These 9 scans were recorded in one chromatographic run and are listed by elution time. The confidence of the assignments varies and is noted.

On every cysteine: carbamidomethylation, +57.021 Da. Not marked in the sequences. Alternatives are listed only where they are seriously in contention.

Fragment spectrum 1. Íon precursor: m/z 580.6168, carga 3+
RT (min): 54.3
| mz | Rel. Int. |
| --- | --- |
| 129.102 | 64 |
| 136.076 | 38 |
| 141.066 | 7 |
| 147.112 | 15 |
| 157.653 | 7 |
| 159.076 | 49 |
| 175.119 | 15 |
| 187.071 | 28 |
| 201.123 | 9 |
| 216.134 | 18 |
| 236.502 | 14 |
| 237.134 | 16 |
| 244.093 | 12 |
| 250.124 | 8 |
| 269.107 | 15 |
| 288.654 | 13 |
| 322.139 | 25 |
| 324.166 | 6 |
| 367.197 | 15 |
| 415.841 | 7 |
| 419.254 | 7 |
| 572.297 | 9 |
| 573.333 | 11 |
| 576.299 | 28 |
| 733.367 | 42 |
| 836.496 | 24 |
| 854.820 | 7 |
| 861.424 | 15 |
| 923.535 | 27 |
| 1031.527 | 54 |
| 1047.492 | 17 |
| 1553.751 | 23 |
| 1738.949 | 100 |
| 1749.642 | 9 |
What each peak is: 147.112 [y1], 576.299 [y6], 288.654 [y6^2+], 324.166 [y7^2+], 1031.527 [y11], 1553.751 [y16], 187.071 [b2], 244.093 [b3], 129.102 [y1-18], 216.134 [y2-18], 159.076 [a2], 136.076 [immonium Y]
Ranking:
1. DAGYSSKPSLSAPSSASK [fairly confident, 90%]
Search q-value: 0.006

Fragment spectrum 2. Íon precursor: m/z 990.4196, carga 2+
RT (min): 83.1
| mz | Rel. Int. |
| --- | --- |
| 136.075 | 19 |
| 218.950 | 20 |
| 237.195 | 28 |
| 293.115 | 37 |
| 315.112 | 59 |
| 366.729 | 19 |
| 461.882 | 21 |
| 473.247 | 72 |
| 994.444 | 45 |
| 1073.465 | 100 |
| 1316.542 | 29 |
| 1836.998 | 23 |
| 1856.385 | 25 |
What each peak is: 473.247 [y4], 1073.465 [y9], 1316.542 [y12], 293.115 [b2], 136.075 [immonium Y]
Ranking:
1. YELEEDGAPVCEDPNSR [fairly confident, 90%]
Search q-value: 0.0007

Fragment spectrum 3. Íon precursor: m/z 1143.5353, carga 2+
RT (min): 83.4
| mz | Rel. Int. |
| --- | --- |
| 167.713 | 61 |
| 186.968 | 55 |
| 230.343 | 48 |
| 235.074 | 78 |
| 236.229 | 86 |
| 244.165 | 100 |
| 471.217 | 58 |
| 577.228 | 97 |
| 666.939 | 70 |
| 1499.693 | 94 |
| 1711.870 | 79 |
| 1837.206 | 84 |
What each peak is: 244.165 [y2], 1499.693 [y14], 235.074 [b2], 577.228 [b5]
Ranking:
1. M(+15.99)SENVPLPETHQFGEGVSSPK [tentative, 60%]
2. something else [tentative, 40%]

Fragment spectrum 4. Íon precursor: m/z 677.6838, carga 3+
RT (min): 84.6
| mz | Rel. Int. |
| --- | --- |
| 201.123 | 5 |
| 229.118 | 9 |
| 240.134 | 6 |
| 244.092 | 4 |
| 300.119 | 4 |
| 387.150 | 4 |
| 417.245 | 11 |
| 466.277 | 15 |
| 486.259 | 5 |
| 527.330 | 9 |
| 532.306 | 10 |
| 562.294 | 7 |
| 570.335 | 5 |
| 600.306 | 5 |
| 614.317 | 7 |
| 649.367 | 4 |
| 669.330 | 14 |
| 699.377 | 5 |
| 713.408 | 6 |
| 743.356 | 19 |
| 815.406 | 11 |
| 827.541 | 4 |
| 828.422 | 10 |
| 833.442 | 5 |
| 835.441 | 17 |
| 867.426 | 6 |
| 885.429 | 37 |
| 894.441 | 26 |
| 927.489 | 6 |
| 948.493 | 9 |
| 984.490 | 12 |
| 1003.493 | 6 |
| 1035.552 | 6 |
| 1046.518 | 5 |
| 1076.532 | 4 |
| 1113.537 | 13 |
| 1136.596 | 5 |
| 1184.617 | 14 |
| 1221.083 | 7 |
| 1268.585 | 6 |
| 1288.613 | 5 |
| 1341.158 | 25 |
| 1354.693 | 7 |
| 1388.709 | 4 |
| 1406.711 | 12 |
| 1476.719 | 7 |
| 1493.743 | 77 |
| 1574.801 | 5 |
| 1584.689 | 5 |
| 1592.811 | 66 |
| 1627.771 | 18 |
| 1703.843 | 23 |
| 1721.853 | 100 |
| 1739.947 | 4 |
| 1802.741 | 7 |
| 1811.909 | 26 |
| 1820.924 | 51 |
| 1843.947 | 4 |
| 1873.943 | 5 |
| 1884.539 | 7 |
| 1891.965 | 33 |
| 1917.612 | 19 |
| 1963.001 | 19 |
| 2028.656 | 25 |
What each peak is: 562.294 [y5], 833.442 [y8], 1076.532 [y10], 527.330 [b5], 713.408 [b6]
Ranking:
1. RGSLLWNQQDGTLSATQR [fairly confident, 90%]
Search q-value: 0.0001
Likely also present: KEIDQEAAVEVSQLRDPQHDLER, charge 4, m/z 677.09; its peaks: 417.245 [y3], 486.259 [b4], 614.317 [b5], 669.330 [y5], 743.356 [b6], 885.429 [b8], 894.441 [y7], 1113.537 [b10], 1406.711 [y11], 1493.743 [y12], 1592.811 [y13], 1721.853 [y14], 1811.909 [b16], 1820.924 [y15], 1891.965 [y16], 1963.001 [y17]

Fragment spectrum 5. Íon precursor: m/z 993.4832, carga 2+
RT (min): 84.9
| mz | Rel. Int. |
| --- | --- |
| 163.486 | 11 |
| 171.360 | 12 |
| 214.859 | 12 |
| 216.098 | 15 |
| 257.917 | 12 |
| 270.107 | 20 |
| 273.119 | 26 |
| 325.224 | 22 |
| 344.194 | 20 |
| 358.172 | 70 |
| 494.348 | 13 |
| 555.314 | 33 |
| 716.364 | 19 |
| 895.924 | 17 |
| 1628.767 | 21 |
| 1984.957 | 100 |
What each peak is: 358.172 [y4], 716.364 [y7], 216.098 [b3], 273.119 [b4], 325.224 [int. PVK], 555.314 [int. PVKET]
Ranking:
1. GSAGVELNSMQPVKETPGNA [tentative, 60%]
2. something else [tentative, 40%]

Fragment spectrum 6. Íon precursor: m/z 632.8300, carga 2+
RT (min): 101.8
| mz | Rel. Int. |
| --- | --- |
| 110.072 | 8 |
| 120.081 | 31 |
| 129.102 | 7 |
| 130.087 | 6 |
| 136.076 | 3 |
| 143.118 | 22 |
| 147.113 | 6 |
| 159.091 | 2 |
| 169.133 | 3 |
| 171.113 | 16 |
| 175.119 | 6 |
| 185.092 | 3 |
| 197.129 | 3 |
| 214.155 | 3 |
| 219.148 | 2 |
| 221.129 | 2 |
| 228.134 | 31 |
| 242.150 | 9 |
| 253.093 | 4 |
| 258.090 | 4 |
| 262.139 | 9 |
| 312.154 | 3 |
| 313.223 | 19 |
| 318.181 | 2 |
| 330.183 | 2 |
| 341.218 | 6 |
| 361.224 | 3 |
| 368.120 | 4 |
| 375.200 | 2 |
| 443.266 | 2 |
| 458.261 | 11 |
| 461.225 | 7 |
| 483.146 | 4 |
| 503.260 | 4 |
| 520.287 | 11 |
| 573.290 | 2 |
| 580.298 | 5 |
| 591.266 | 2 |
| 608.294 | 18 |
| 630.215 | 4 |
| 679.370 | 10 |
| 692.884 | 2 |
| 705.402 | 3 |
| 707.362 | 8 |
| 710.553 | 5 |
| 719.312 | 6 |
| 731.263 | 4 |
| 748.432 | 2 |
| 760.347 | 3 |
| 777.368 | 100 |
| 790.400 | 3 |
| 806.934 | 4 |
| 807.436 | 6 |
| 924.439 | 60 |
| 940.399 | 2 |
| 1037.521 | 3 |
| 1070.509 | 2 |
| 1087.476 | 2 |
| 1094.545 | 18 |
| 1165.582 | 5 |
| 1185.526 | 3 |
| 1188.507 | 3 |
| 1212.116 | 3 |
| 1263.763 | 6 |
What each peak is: 175.119 [y1], 520.287 [y4], 777.368 [y6], 924.439 [y7], 1037.521 [y8], 1094.545 [y9], 1165.582 [y10], 171.113 [b2], 228.134 [b3], 341.218 [b4], 503.260 [y4-17], 760.347 [y6-17], 143.118 [a2], 313.223 [a4], 242.150 [int. AGI], 258.090 [int. PC], 318.181 [int. GIF], 120.081 [immonium F]
Ranking:
1. VAGIFPCPTFR [confident, 99%]
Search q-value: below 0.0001

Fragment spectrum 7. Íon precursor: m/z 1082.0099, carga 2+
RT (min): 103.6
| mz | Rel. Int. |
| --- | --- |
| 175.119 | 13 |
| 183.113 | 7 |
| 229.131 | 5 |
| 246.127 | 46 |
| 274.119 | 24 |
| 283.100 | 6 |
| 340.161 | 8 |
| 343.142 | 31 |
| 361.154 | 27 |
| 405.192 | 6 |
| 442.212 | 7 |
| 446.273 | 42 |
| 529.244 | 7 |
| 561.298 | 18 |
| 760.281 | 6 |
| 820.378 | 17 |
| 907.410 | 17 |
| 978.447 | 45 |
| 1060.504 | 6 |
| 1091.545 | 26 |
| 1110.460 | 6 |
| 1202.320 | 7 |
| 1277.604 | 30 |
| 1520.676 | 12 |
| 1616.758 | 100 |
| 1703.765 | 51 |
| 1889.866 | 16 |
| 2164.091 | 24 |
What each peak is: 175.119 [y1], 446.273 [y4], 561.298 [y5], 820.378 [y8], 907.410 [y9], 978.447 [y10], 1091.545 [y11], 1277.604 [y12], 1616.758 [y16], 1703.765 [y17], 1889.866 [y19], 274.119 [b2], 361.154 [b3], 343.142 [b3-18], 442.212 [b4-18], 529.244 [b5-18], 246.127 [a2], 340.161 [int. PGGQ]
Ranking:
1. CLSVSPGGQWLASGSDDGTLR [confident, 99%]
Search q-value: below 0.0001

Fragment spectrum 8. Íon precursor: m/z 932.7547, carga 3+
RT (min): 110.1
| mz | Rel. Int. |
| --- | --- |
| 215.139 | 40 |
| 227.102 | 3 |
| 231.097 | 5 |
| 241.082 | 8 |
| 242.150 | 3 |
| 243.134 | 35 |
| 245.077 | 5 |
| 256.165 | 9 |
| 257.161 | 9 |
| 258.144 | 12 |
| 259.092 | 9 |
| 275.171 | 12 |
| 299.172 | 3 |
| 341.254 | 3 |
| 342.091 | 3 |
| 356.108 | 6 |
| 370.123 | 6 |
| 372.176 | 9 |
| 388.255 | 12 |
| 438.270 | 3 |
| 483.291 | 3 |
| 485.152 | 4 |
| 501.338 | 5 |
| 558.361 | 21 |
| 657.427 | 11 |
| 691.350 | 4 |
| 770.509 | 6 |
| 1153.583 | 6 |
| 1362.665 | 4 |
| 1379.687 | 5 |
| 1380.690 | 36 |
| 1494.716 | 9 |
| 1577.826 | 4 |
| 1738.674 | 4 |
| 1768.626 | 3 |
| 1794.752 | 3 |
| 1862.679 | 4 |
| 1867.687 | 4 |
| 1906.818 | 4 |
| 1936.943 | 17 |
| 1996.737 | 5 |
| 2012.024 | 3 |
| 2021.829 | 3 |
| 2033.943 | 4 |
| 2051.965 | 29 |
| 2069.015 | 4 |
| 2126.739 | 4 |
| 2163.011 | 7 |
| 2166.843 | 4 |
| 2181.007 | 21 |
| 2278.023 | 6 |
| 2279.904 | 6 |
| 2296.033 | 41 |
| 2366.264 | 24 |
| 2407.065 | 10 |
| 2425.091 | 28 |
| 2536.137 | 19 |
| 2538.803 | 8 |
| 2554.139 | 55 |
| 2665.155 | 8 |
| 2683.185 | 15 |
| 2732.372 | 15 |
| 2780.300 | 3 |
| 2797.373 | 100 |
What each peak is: 275.171 [y2], 388.255 [y3], 501.338 [y4], 558.361 [y5], 657.427 [y6], 770.509 [y7], 1936.943 [y17], 2051.965 [y18], 2181.007 [y19], 2296.033 [y20], 2425.091 [y21], 2554.139 [y22], 2683.185 [y23], 243.134 [b2], 372.176 [b3], 257.161 [y2-18], 258.144 [y2-17], 2033.943 [y18-18], 2163.011 [y19-18], 2278.023 [y20-18], 2407.065 [y21-18], 2665.155 [y23-18], 215.139 [a2], 231.097 [int. EE-28], 241.082 [int. EE-18], 242.150 [int. IQ], 245.077 [int. ED], 259.092 [int. EE]
Ranking:
1. LEEEDEDDEDGERGCTFLVGLIQK [confident, 99%]
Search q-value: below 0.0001

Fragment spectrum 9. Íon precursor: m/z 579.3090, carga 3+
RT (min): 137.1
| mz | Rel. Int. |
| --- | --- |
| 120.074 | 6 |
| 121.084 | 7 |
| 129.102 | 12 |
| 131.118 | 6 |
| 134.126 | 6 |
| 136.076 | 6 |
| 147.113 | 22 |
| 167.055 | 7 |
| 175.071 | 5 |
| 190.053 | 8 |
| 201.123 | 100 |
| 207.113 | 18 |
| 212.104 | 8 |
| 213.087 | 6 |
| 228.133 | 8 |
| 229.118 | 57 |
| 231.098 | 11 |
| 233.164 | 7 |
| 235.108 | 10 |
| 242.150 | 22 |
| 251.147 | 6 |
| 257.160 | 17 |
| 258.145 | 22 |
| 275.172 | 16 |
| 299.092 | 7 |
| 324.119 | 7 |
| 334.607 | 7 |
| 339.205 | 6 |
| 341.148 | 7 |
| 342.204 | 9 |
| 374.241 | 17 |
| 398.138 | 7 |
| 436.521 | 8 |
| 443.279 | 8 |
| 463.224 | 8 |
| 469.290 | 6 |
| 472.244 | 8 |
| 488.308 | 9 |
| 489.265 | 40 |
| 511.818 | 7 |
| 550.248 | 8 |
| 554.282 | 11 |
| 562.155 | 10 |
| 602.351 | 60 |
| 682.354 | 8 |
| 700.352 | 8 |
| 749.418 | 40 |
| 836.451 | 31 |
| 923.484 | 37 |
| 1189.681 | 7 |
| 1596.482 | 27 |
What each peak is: 147.113 [y1], 275.172 [y2], 374.241 [y3], 489.265 [y4], 602.351 [y5], 749.418 [y6], 836.451 [y7], 923.484 [y8], 229.118 [b2], 342.204 [b3], 700.352 [b6], 129.102 [y1-18], 257.160 [y2-18], 258.145 [y2-17], 472.244 [y4-17], 554.282 [b5-17], 201.123 [a2], 175.071 [int. SS], 207.113 [int. SF-28], 213.087 [int. TE-18], 228.133 [int. VQ], 231.098 [int. TE], 235.108 [int. SF], 242.150 [int. LQ]
Ranking:
1. DLLQTELSSFLDVQK [confident, 99%]
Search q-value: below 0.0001

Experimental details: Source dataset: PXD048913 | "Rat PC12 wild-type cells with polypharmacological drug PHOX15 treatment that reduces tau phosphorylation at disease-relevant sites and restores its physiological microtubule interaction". The sample was obtained from Rattus norvegicus. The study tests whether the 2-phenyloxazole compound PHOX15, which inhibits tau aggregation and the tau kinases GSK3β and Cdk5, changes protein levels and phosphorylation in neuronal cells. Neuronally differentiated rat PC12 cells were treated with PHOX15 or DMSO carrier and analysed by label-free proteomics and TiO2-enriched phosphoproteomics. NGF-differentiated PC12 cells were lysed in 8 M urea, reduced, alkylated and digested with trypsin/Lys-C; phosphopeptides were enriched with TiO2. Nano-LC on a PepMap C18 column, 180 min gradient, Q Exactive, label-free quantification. Enzymatic digestion was performed using trypsin. Mass spectrometer used: Q Exactive.